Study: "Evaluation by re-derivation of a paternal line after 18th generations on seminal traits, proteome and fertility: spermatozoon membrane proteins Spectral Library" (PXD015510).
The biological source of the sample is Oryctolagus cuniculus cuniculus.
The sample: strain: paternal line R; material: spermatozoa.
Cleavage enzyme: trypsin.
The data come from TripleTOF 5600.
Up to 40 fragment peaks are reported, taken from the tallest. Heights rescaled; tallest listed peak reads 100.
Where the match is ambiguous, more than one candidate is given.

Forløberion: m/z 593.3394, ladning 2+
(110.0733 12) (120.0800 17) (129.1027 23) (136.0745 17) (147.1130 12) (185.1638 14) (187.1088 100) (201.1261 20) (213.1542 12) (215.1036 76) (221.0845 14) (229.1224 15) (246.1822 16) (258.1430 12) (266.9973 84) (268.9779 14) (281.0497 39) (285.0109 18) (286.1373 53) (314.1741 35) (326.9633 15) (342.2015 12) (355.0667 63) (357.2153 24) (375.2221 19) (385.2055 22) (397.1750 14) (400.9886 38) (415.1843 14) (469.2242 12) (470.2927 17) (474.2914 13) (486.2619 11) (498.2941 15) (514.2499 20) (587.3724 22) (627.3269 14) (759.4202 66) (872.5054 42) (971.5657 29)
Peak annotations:
129.1027,y1-H2O
147.1130,y1
187.1088,a2
215.1036,b2
246.1822,y2
286.1373,int. LGD
314.1741,b3
342.2015,int. LVE
357.2153,y3-H2O
375.2221,y3
385.2055,int. VLGD
474.2914,y4
587.3724,y5
759.4202,y7
872.5054,y8
971.5657,y9
Matches:
1. DVVLGDLVEVK, secure, 99%
Formula: C53H92N12O18
Theoretical neutral mass: 1184.6653 Da
Precursor error: -0.8 ppm
Backbone bonds with an ion: 8 of 10
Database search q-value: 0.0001